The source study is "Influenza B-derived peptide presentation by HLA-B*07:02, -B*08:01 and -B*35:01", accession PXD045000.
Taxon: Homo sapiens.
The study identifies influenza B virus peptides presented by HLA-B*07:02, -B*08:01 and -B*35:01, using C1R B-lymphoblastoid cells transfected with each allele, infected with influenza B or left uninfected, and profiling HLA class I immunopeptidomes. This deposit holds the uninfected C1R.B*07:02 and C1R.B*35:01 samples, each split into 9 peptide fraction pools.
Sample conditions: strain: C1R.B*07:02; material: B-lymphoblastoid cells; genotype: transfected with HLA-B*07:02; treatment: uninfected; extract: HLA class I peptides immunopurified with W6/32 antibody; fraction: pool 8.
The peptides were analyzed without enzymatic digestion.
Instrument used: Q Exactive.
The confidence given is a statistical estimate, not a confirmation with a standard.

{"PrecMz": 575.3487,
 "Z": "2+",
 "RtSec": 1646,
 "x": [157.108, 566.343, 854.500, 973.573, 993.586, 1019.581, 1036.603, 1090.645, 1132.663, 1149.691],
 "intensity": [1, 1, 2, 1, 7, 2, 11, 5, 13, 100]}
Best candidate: RPAYRKVFL, probability 0.60; something else, probability 0.40
Identified fragments: 993.586 y8, 854.500 b7-17, 566.343 prec-18^2, 1149.691 prec